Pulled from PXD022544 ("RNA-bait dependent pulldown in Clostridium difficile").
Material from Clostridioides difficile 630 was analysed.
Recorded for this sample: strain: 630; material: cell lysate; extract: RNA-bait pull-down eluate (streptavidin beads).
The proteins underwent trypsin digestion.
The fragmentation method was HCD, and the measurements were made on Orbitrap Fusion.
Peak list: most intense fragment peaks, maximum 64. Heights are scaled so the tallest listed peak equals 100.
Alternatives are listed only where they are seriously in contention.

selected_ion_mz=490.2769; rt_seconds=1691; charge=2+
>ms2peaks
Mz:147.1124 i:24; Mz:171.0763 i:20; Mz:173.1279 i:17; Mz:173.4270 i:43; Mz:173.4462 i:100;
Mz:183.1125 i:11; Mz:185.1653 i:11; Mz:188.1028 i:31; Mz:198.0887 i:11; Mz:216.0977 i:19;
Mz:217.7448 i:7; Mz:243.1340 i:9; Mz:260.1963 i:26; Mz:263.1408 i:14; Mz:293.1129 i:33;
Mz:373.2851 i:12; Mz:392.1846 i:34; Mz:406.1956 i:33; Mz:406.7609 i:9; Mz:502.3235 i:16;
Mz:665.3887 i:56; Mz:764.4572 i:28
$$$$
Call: NTVYELIK [0.99]
PTMs: none | Precursor mass error: +0.7 ppm | Bond coverage: 6 of 7 | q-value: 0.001 | Neutral mass: 978.539 Da | Order taken from the database: N1-T2
Explained peaks: 147.1124 y1, 260.1963 y2, 373.2851 y3, 502.3235 y4, 665.3887 y5, 764.4572 y6, 216.0977 b2, 198.0887 b2-18, 188.1028 a2, 392.1846 internal VYE, 406.1956 internal YEL